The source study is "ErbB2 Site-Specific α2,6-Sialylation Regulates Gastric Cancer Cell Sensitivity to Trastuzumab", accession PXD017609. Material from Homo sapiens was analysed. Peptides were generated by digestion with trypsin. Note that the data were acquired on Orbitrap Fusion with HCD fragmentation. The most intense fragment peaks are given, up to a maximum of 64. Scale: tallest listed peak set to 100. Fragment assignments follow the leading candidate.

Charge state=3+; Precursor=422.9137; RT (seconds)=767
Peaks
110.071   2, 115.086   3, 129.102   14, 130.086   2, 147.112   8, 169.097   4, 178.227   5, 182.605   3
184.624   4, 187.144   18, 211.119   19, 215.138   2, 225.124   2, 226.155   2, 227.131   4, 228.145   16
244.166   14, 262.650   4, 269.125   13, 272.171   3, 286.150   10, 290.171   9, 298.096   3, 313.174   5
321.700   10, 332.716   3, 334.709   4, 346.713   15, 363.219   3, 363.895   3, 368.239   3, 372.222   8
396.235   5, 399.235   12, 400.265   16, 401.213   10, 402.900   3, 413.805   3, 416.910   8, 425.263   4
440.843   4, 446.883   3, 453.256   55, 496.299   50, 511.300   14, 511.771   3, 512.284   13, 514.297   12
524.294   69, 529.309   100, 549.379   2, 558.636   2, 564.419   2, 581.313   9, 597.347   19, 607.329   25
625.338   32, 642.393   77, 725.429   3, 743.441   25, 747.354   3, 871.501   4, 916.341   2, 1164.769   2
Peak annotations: 147.112 [y1 +K]; 244.166 [y2 +P]; 400.265 [y3 +R]; 529.309 [y4 +E]; 642.393 [y5 +L]; 321.700 [y5++]; 743.441 [y6 +T]; 372.222 [y6++]; 871.501 [y8 +GA]; 399.235 [y11+++ +RPA]; 228.145 [b2 +AR]; 396.235 [b4 +PA]; 453.256 [b5 +G]; 227.131 [b5++]; 524.294 [b6 +A]; 262.650 [b6++]; 625.338 [b7 +T]; 313.174 [b7++]; 512.284 [b10++ +LER]; 129.102 [y1-H2O]; 130.086 [y1-NH3]; 226.155 [y2-H2O]; 511.300 [y4-H2O]; 725.429 [y6-H2O]; 363.219 [y6-H2O++]; 211.119 [b2-NH3]; 607.329 [b7-H2O]; 368.239 [a4]; 425.263 [a5]; 496.299 [a6]; 597.347 [a7]; 416.910 [precursor-H2O+++]; 169.097 [internal PA]; 187.144 [internal TL-CO]; 215.138 [internal TL]; 286.150 [internal ER]
Proposed peptide: ARPAGATLERPK, confident
Modified residues: none
Formula: C54H95N19O16
Precursor mass error: -0.9 ppm
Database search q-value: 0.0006
Protein: Receptor tyrosine-protein kinase erbB-2 (ERBB2, P04626)
Protein positions: 1160-1171
Precursor neutral mass: 1265.719 Da
Peptide ends: one end was not made by the enzyme
Residues whose order the peaks leave open: P3-A4